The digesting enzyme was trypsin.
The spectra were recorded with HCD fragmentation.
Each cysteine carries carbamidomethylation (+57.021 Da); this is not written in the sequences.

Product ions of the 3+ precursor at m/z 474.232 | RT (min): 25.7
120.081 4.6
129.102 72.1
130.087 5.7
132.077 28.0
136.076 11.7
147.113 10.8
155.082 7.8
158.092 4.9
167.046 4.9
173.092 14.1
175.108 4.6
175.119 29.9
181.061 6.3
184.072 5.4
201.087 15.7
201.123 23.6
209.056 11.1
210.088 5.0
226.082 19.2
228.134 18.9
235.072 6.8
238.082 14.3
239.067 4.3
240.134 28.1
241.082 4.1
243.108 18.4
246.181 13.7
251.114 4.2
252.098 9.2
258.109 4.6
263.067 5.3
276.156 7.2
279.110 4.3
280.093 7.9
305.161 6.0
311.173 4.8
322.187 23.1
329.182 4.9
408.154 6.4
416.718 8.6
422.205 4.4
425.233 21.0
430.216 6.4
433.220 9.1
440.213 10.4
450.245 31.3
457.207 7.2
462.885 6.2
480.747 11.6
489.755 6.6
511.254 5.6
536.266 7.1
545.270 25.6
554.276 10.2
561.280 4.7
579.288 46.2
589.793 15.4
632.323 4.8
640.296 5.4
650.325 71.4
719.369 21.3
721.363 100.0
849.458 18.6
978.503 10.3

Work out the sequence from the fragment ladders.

The precursor sits at m/z 474.232 with charge 3+, so the neutral mass is 1419.674 Da.

Series: y; read from: C-terminus; start: water plus a proton (19.018):
y1 175.119: +156.101 = R
y2 322.187: +147.068 = F
y3 450.245: +128.058 = Q
y4 579.288: +129.043 = E
y5 650.325: +71.037 = A
y6 721.363: +71.038 = A
y7 849.458: +128.095 = K
y8 978.503: +129.045 = E
Delta mass, final y ion to intact peptide (MH+): 442.18 = an unread stretch

Reading, N- to C-terminus: (442.18 Da)EKAAEQFR (unresolved stretches are given as masses).

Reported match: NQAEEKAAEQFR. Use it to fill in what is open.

Gap 442.18 -> NQAE (442.181)
Its calculated mass is 1419.674 Da, and the precursor gives 1419.674.

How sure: firm, 99%
Fragment assignments: 721.363 [y6] | 650.325 [y5] | 579.288 [y4] | 450.245 [y3] | 175.119 [y1] | 545.270 [y9-H2O^2+] | 322.187 [y2] | 425.233 [y7^2+] | 226.082 [b2-NH3] | 849.458 [y7] | 243.108 [b2] | 201.087 [int. AE] | 589.793 [y10^2+] | 173.092 [int. AE-CO] | 480.747 [y8-H2O^2+] | 978.503 [y8] | 554.276 [y9^2+] | 433.220 [y3-NH3] | 416.718 [y7-NH3^2+] | 489.755 [y8^2+] | 305.161 [y2-NH3] | 158.092 [y1-NH3] | 329.182 [int. EKA] | 311.173 [int. EKA-H2O] | 561.280 [y4-H2O] | 120.081 [immonium F] | 258.109 [int. EQ]